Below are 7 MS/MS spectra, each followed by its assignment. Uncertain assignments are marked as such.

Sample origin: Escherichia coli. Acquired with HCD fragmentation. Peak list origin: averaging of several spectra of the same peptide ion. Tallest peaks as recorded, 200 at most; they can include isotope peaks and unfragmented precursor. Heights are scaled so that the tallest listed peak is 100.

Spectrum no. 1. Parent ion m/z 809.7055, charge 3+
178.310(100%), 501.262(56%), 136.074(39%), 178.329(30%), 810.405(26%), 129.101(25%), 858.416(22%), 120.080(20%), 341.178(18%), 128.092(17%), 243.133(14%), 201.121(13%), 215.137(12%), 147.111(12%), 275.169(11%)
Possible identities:
1) ELAFEQM[Oxidation]NNAEYIEVEPEQK	0.90
Modifications: oxidation on M7
Matched intensity: 51%
Taxon: Escherichia coli
Explained peaks:
- 120.080: immonium F
- 129.101: y1-H2O
- 136.074: immonium Y
- 147.111: y1
- 215.137: a2
- 243.133: b2
- 275.169: y2
- 501.262: y4
- 858.416: y7

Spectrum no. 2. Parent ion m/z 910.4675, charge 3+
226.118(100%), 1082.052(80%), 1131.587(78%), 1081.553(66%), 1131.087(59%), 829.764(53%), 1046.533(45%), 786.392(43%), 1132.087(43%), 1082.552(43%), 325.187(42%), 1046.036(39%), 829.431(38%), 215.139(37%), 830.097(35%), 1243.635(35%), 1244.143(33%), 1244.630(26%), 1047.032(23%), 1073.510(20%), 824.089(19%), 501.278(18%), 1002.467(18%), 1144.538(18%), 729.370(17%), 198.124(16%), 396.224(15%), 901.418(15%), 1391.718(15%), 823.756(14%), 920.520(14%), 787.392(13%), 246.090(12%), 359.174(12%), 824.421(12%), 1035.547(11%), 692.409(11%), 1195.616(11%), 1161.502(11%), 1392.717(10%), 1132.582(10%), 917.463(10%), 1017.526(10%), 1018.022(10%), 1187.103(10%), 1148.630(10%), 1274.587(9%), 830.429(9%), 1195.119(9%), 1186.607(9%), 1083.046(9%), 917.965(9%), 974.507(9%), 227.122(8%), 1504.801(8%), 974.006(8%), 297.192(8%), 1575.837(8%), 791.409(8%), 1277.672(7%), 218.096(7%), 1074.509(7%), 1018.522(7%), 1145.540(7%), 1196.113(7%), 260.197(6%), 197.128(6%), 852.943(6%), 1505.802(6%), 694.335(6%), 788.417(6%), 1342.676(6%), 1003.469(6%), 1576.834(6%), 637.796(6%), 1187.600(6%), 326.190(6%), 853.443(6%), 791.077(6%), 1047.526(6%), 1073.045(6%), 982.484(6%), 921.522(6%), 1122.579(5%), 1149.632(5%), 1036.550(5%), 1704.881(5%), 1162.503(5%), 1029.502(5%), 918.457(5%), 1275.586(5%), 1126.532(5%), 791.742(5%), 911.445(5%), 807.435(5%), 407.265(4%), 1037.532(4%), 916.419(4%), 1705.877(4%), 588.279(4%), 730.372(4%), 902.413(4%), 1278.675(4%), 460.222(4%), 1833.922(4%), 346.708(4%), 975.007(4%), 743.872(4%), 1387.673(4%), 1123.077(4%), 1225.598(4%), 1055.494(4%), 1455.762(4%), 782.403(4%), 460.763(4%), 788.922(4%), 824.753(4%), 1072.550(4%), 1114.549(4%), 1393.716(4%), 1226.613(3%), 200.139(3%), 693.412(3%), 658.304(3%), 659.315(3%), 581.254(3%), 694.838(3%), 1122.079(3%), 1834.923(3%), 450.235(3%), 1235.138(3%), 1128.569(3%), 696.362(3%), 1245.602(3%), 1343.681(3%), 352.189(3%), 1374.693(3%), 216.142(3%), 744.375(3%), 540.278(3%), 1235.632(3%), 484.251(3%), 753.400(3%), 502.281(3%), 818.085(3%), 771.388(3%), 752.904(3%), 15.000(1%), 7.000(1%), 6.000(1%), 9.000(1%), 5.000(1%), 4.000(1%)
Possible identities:
1) EIPQ[Deamidated]VAGSLEEALNELDLDREFLK	0.99
Modifications: deamidation on Q4
Matched intensity: 55%
Taxon: Escherichia coli
Explained peaks:
- 215.139: a2
- 216.142: a2 isotope
- 260.197: y2
- 346.708: y5++
- 407.265: y3
- 460.763: y7++
- 692.409: y5
- 693.412: y5 isotope
- 696.362: b7
- 752.904: y12++
- 753.400: y12++ isotope
- 788.417: y13++
- 788.922: y13++ isotope
- 807.435: y6
- 829.764: y22+++
- 830.097: y22+++ isotope
- 830.429: y22+++ 2nd isotope
- 852.943: y14++
- 853.443: y14++ isotope
- 917.463: y15++
- 917.965: y15++ isotope
- 918.457: y15++ 2nd isotope
- 920.520: y7
- 921.522: y7 isotope
- 974.006: y16++
- 974.507: y16++ isotope
- 975.007: y16++ 2nd isotope
- 1017.526: y17++
- 1018.022: y17++ isotope
- 1018.522: y17++ 2nd isotope
- 1035.547: y8
- 1036.550: y8 isotope
- 1046.036: y18++
- 1046.533: y18++ isotope
- 1047.032: y18++ 2nd isotope
- 1047.526: y18++ 3rd isotope
- 1072.550: y19-H2O++
- 1073.045: y19-NH3++
- 1081.553: y19++
- 1082.052: y19++ isotope
- 1082.552: y19++ 2nd isotope
- 1083.046: y19++ 3rd isotope
- 1122.079: y20-H2O++
- 1122.579: y20-NH3++
- 1123.077: y20-NH3++ isotope
- 1131.087: y20++
- 1131.587: y20++ isotope
- 1132.087: y20++ 2nd isotope
- 1132.582: y20++ 3rd isotope
- 1148.630: y9
- 1149.632: y9 isotope
- 1186.607: y21-H2O++
- 1187.103: y21-H2O++ isotope
- 1187.600: y21-H2O++ 2nd isotope
- 1225.598: b12
- 1226.613: b12 isotope
- 1235.138: y22-H2O++
- 1235.632: y22-H2O++ isotope
- 1277.672: y10
- 1278.675: y10 isotope
- 1374.693: y11-NH3
- 1391.718: y11
- 1392.717: y11 isotope
- 1393.716: y11 2nd isotope
- 1504.801: y12
- 1505.802: y12 isotope
- 1575.837: y13
- 1576.834: y13 isotope
- 1704.881: y14
- 1705.877: y14 isotope
- 1833.922: y15
- 1834.923: y15 isotope

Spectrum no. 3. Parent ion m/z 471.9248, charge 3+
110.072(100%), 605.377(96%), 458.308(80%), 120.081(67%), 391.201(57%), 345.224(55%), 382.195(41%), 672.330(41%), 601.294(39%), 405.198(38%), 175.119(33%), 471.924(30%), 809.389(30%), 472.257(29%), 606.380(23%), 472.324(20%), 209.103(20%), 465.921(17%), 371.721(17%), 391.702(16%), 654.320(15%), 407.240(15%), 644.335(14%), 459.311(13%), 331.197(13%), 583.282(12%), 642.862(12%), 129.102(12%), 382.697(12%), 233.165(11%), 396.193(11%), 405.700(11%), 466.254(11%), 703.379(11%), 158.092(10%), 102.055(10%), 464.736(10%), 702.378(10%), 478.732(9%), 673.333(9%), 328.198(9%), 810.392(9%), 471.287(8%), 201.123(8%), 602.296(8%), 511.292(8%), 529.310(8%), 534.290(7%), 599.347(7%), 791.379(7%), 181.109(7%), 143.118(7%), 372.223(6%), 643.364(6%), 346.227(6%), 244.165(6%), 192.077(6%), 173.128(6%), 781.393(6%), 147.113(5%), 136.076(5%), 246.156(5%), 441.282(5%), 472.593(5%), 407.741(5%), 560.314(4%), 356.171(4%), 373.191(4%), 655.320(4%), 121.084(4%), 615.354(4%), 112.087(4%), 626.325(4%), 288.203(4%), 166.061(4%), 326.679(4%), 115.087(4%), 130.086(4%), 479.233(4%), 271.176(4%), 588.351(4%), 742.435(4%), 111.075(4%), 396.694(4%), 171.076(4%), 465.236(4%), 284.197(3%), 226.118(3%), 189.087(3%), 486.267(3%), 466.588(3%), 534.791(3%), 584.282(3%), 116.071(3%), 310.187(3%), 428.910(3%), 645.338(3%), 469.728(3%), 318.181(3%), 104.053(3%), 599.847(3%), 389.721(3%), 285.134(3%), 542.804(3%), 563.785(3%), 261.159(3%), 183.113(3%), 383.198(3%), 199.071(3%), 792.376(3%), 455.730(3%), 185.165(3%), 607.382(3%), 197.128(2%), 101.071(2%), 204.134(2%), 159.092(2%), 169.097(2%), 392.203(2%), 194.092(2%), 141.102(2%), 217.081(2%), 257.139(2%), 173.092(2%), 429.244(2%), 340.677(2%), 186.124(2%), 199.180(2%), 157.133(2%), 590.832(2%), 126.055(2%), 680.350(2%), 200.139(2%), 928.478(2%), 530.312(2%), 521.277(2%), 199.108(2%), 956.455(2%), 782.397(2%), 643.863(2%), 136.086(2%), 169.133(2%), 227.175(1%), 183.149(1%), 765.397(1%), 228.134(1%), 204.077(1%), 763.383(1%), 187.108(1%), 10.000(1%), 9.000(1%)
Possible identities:
1) ESIRDAHFIGLR	0.99
Modifications: none
Matched intensity: 74%
Taxon: Escherichia coli
Explained peaks:
- 102.055: a1
- 110.072: immonium H
- 111.075: immonium H isotope
- 112.087: immonium R-NH3
- 120.081: immonium F
- 121.084: immonium F isotope
- 158.092: y1-NH3
- 159.092: y1-NH3 isotope
- 173.128: SI-CO internal
- 175.119: y1
- 181.109: AH-CO internal
- 183.113: SI-H2O internal
- 189.087: a2
- 199.071: b2-H2O
- 201.123: SI internal
- 209.103: AH internal
- 217.081: b2
- 233.165: FI-CO internal
- 257.139: HF-CO internal
- 261.159: FI internal
- 271.176: y2-NH3
- 284.197: IGL internal
- 285.134: HF internal
- 288.203: y2
- 318.181: FIG internal
- 328.198: y3-NH3
- 345.224: y3
- 346.227: y3 isotope
- 356.171: AHF internal
- 371.721: y6++
- 372.223: y6++ isotope
- 396.193: b7-H2O++
- 396.694: b7-H2O++ isotope
- 405.198: b7++
- 405.700: b7++ isotope
- 407.240: y7++
- 407.741: y7++ isotope
- 428.910: y11+++
- 429.244: y11+++ isotope
- 441.282: y4-NH3
- 458.308: y4
- 459.311: y4 isotope
- 465.921: precursor-H2O+++
- 466.254: precursor-H2O+++ isotope
- 466.588: precursor-H2O+++ 2nd isotope
- 469.728: b8-H2O++
- 471.924: precursor+++
- 472.257: SIRD internal
- 478.732: b8++
- 479.233: b8++ isotope
- 486.267: b4
- 534.290: y9-NH3++
- 534.791: y9-NH3++ isotope
- 542.804: y9++
- 563.785: b10++
- 583.282: b5-H2O
- 584.282: b5-H2O isotope
- 588.351: y5-NH3
- 590.832: y10-NH3++
- 599.347: y10++
- 599.847: y10++ isotope
- 601.294: b5
- 602.296: b5 isotope
- 605.377: y5
- 606.380: y5 isotope
- 607.382: y5 2nd isotope
- 642.862: y11++
- 643.364: y11++ isotope
- 643.863: y11++ 2nd isotope
- 644.335: a6
- 645.338: a6 isotope
- 654.320: b6-H2O
- 655.320: b6-H2O isotope
- 672.330: b6
- 673.333: b6 isotope
- 742.435: y6
- 781.393: a7
- 782.397: a7 isotope
- 791.379: b7-H2O
- 792.376: b7-H2O isotope
- 809.389: b7
- 810.392: b7 isotope
- 956.455: b8

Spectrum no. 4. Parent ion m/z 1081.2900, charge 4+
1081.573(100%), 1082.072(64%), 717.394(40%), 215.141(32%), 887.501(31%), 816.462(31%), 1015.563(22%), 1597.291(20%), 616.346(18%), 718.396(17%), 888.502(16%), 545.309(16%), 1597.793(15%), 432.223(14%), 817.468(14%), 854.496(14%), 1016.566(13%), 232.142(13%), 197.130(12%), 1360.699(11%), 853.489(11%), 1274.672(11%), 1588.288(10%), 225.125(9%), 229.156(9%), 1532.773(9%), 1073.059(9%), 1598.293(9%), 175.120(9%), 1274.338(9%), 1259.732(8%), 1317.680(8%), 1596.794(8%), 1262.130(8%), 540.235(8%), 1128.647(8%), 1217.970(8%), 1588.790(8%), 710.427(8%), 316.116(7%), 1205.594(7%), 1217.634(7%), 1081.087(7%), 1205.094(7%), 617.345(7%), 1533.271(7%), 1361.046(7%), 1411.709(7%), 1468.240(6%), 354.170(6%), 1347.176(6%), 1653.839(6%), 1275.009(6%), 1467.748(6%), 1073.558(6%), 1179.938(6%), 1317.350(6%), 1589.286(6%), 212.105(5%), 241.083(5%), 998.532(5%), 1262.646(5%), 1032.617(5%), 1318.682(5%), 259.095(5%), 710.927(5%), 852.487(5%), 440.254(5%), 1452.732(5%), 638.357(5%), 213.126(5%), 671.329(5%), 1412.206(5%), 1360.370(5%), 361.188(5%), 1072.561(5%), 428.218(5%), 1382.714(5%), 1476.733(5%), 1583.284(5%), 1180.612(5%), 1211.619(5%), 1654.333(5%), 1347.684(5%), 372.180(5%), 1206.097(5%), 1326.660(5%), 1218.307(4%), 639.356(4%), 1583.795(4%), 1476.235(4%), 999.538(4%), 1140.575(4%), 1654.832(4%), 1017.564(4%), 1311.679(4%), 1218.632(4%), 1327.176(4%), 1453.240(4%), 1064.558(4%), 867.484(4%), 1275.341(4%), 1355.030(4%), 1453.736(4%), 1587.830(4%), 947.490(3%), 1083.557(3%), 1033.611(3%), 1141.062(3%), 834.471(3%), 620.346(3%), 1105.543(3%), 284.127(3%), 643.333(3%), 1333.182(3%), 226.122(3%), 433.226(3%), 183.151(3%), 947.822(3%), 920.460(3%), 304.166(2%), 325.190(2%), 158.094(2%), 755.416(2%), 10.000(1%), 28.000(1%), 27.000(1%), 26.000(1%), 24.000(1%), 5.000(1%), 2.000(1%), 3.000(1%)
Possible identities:
1) EIEEGLIN[Deamidated]N[Deamidated]QILDVRERQEQQEQEAAELQAVTAIAEGR	0.85
Modifications: deamidation on N8 and deamidation on N9
Matched intensity: 37%
Taxon: Escherichia coli
Explained peaks:
- 158.094: y1-NH3
- 175.120: y1
- 215.141: a2
- 225.125: b2-H2O
- 232.142: y2
- 241.083: EE-H2O internal
- 259.095: EE internal
- 316.116: EEG internal
- 354.170: b3-H2O
- 361.188: y3
- 372.180: b3
- 432.223: y4
- 433.226: y4 isotope
- 540.235: b5-H2O
- 545.309: y5
- 616.346: y6
- 617.345: y6 isotope
- 620.346: y12-H2O++
- 643.333: a6
- 671.329: b6
- 717.394: y7
- 718.396: y7 isotope
- 816.462: y8
- 817.468: y8 isotope
- 887.501: y9
- 888.502: y9 isotope
- 998.532: y10-NH3
- 999.538: y10-NH3 isotope
- 1015.563: y10
- 1016.566: y10 isotope
- 1017.564: y10 2nd isotope
- 1128.647: y11
- 1411.709: y25-NH3++
- 1412.206: y25-NH3++ isotope

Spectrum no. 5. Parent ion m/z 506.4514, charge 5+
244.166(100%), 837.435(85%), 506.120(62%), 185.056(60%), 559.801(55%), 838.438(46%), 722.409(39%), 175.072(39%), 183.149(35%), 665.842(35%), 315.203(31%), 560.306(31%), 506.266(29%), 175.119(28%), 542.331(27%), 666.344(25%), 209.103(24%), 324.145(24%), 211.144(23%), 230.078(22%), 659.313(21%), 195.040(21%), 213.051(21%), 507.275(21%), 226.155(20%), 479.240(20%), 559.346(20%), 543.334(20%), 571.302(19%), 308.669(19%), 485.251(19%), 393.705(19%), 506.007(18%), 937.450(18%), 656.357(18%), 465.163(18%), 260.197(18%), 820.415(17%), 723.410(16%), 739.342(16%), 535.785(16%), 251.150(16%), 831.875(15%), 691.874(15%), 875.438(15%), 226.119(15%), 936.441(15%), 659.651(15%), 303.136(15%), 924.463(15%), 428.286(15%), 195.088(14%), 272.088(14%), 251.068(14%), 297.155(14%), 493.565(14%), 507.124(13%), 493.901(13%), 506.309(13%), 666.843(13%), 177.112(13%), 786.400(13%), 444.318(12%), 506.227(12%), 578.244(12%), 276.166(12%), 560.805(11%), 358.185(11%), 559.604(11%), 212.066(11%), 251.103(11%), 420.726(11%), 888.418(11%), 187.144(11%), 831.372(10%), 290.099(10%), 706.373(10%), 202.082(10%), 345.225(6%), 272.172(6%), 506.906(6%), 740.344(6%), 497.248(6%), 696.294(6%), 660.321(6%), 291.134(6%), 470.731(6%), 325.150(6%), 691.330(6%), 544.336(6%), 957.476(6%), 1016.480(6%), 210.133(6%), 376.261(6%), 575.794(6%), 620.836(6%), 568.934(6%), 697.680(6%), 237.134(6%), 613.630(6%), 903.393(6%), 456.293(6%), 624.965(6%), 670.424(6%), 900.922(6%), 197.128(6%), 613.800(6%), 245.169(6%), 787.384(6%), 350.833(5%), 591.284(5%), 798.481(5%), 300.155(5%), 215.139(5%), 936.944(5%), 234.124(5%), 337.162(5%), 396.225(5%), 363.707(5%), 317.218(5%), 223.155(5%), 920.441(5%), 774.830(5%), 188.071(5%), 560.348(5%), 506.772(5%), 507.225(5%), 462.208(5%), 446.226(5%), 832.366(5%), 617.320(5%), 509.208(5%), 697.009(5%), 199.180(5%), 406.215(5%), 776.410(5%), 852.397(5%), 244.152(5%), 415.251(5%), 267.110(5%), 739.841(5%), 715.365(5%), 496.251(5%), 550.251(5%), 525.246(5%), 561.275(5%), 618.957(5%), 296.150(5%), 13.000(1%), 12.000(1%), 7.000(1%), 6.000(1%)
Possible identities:
1) DNPLLHAGHNEPDYRDNAAIAPK	0.90
Modifications: none
Matched intensity: 22%
Taxon: Escherichia coli
Explained peaks:
- 202.082: a2
- 212.066: b2-H2O
- 213.051: b2-NH3
- 226.155: y2-H2O
- 230.078: b2
- 244.166: y2
- 245.169: y2 isotope
- 315.203: y3
- 428.286: y4
- 559.801: y10++
- 560.306: y10++ isotope
- 560.805: y10++ 2nd isotope
- 613.630: y17+++
- 617.320: y11++
- 659.313: y18+++
- 659.651: y18+++ isotope
- 665.842: y12++
- 666.344: y12++ isotope
- 666.843: y12++ 2nd isotope
- 697.009: y19+++

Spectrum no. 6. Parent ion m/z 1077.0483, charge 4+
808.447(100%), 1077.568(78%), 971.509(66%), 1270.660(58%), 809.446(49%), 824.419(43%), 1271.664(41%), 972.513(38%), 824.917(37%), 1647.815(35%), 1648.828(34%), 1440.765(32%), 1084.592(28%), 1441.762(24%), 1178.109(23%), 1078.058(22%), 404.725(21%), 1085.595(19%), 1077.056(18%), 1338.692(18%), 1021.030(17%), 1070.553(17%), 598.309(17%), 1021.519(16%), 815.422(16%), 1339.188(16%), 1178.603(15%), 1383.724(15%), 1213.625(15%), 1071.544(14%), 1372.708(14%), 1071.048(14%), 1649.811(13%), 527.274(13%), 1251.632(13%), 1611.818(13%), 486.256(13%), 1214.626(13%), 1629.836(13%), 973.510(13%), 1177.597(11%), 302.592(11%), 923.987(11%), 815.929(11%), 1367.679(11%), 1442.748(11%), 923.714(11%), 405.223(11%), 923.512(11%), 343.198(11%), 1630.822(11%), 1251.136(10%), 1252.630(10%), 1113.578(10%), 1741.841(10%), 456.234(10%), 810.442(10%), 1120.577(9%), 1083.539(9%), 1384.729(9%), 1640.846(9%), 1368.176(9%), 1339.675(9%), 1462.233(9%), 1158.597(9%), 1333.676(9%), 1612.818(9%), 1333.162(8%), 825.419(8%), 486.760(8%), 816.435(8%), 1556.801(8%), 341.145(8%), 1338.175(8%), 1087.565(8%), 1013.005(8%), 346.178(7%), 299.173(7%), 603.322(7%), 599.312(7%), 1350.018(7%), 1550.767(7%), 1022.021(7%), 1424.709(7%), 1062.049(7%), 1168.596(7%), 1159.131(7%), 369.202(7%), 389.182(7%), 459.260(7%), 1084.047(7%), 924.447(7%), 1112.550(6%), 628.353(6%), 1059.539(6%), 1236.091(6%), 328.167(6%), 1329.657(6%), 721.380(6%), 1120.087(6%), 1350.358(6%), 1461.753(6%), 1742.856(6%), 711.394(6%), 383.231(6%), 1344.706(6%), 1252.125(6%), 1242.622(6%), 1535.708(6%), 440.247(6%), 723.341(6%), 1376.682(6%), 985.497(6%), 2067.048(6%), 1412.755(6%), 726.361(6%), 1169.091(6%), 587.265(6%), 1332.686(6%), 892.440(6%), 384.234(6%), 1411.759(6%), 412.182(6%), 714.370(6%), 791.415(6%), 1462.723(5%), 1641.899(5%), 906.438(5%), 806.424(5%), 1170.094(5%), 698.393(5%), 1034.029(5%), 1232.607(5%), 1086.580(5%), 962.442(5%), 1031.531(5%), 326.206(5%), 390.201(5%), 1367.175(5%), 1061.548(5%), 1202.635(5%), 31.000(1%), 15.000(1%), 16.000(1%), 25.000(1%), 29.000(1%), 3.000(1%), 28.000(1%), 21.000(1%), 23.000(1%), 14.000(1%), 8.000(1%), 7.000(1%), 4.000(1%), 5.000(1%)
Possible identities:
1) EKPTFLVANKTDGLDPDQ[Deamidated]AVVDFYSLGLGEIYPIAASHGR	0.50
2) EKPTFLVAN[Deamidated]KTDGLDPDQAVVDFYSLGLGEIYPIAASHGR	0.45
The doubt is over which residue is modified.
Taxon: Escherichia coli
Explained peaks, taking the likeliest candidate:
- 328.167: PTF-H2O internal
- 343.198: IAAS internal
- 346.178: PTF internal
- 369.202: y3
- 404.725: y8++
- 405.223: y8++ isotope
- 440.247: PIAAS internal
- 456.234: b4
- 459.260: PTFL internal
- 486.256: y9++
- 486.760: y9++ isotope
- 527.274: y5
- 598.309: y6
- 599.312: y6 isotope
- 603.322: b5
- 698.393: b6-H2O
- 711.394: y7
- 714.370: b20+++
- 791.415: y8-NH3
- 806.424: b15-H2O++
- 808.447: y8
- 809.446: y8 isotope
- 810.442: y8 2nd isotope
- 815.422: b15++
- 815.929: b15++ isotope
- 816.435: b15++ 2nd isotope
- 971.509: y9
- 972.513: y9 isotope
- 973.510: y9 2nd isotope
- 1013.005: b19-NH3++
- 1021.519: b19++
- 1022.021: b19++ isotope
- 1031.531: b29+++
- 1062.049: b20-H2O++
- 1077.056: precursor++++
- 1084.592: y10
- 1085.595: y10 isotope
- 1120.577: b21++
- 1159.131: y22-H2O++
- 1178.109: b22++
- 1178.603: b22++ isotope
- 1213.625: y11
- 1214.626: y11 isotope
- 1232.607: y23++
- 1242.622: b23-H2O++
- 1270.660: y12
- 1271.664: y12 isotope
- 1329.657: y25-H2O++
- 1333.162: b24++
- 1333.676: b24++ isotope
- 1338.692: y25++
- 1339.188: y25++ isotope
- 1339.675: y25++ 2nd isotope
- 1344.706: b12
- 1350.018: y38+++
- 1350.358: y38+++ isotope
- 1367.679: b25-H2O++
- 1368.176: b25-H2O++ isotope
- 1376.682: b25++
- 1383.724: y13
- 1384.729: y13 isotope
- 1424.709: b26-NH3++
- 1440.765: y14
- 1441.762: y14 isotope
- 1442.748: y14 2nd isotope
- 1461.753: b27++
- 1462.233: b27++ isotope
- 1462.723: b27++ 2nd isotope
- 1611.818: b15-H2O
- 1612.818: b15-H2O isotope
- 1629.836: b15
- 1630.822: b15 isotope
- 1640.846: y16

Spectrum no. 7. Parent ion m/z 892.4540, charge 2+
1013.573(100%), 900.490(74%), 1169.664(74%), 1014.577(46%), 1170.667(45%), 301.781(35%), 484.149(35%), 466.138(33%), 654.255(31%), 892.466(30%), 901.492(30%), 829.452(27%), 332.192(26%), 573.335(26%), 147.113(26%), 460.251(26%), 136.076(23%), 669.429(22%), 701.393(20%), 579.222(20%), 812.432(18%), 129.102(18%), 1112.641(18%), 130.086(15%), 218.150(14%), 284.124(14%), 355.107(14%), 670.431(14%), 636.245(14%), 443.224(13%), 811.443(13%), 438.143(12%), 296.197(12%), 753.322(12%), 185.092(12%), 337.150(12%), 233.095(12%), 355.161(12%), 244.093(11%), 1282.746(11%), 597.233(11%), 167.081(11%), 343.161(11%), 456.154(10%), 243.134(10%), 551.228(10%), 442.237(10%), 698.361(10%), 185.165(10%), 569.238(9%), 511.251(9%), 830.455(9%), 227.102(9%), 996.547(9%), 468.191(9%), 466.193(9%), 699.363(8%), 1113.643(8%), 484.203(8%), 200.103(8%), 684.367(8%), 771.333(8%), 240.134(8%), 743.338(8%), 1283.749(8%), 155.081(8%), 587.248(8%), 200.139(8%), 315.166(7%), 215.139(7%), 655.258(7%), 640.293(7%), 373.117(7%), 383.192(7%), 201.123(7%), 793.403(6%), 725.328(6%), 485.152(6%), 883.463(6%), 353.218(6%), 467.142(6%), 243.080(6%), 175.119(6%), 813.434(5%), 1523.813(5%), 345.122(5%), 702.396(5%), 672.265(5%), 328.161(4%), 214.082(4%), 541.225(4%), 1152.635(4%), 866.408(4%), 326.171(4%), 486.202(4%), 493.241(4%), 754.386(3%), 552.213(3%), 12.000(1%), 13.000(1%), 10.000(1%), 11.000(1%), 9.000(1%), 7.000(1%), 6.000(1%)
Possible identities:
1) E[Glu->pyro-Glu]MN[Deamidated]GSLGVLAQQLQNAK	0.99
Modifications: cyclisation to pyroglutamate on E1 and deamidation on N3
Matched intensity: 63%
Taxon: Escherichia coli
Explained peaks:
- 129.102: y1-H2O
- 130.086: y1-NH3
- 147.113: y1
- 200.103: AQ internal
- 200.139: y2-H2O
- 201.123: y2-NH3
- 218.150: y2
- 243.080: b2
- 315.166: y3-NH3
- 328.161: AQQ internal
- 332.192: y3
- 442.237: y8-NH3++
- 443.224: y4-NH3
- 460.251: y4
- 484.149: b5-H2O
- 485.152: b5-H2O isotope
- 573.335: y5
- 597.233: b6-H2O
- 654.255: b7-H2O
- 655.258: b7-H2O isotope
- 672.265: b7
- 684.367: y6-NH3
- 701.393: y6
- 702.396: y6 isotope
- 743.338: a8
- 753.322: b8-H2O
- 771.333: b8
- 812.432: y7-NH3
- 813.434: y7-NH3 isotope
- 829.452: y7
- 830.455: y7 isotope
- 866.408: b9-H2O
- 892.466: precursor++
- 900.490: y8
- 901.492: y8 isotope
- 996.547: y9-NH3
- 1013.573: y9
- 1014.577: y9 isotope
- 1112.641: y10
- 1113.643: y10 isotope
- 1152.635: y11-NH3
- 1169.664: y11
- 1170.667: y11 isotope
- 1282.746: y12
- 1283.749: y12 isotope
- 1523.813: y15-H2O